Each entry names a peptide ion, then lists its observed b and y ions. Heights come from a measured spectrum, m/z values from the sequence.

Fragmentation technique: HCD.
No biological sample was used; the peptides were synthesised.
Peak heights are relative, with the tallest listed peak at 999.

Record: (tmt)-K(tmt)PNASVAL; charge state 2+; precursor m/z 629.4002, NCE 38
132.102[40] "y1"
203.139[70] "y2"
435.284[200] "b4++"
478.800[999] "b5++"
528.334[420] "b6++"
563.853[230] "b7++"
587.428[120] "b1"
671.372[20] "y7"
798.524[10] "b3"
869.561[10] "b4"
956.593[30] "b5"

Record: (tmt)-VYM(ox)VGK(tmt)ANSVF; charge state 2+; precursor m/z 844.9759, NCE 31
329.239[999] "b1"
492.302[434] "b2"
576.846[174] "b6++"
612.365[130] "b7++"
639.337[217] "b3"
669.386[348] "b8++"
712.902[825] "b9++"
738.406[130] "b4"
762.436[825] "b10++"
795.427[87] "b5"
894.525[130] "y6"
951.546[521] "y7"
1050.615[304] "y8"
1197.650[87] "y9"
1360.713[217] "y10"

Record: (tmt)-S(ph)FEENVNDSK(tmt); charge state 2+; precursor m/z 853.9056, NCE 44
376.276[390] "y1"
397.169[150] "b1"
463.308[999] "y2"
578.335[150] "y3"
692.378[190] "y4"
905.489[40] "y6"

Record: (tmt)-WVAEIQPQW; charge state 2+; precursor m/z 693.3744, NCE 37
205.097[60] "y1"
333.156[50] "y2"
416.250[200] "b1"
430.208[150] "y3"
515.318[210] "b2"
586.355[230] "b3"
715.398[999] "b4"
828.482[360] "b5"
956.540[230] "b6"

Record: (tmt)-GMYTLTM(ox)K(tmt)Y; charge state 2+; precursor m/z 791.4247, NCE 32
287.192[404] "b1"
418.232[880] "b2"
539.339[595] "y2"
581.295[809] "b3"
682.343[999] "b4"
686.374[119] "y3"
700.888[345] "b8++"
787.422[274] "y4"
795.427[928] "b5"
896.475[856] "b6"
900.506[155] "y5"
1001.554[238] "y6"
1043.510[131] "b7"
1164.617[178] "y7"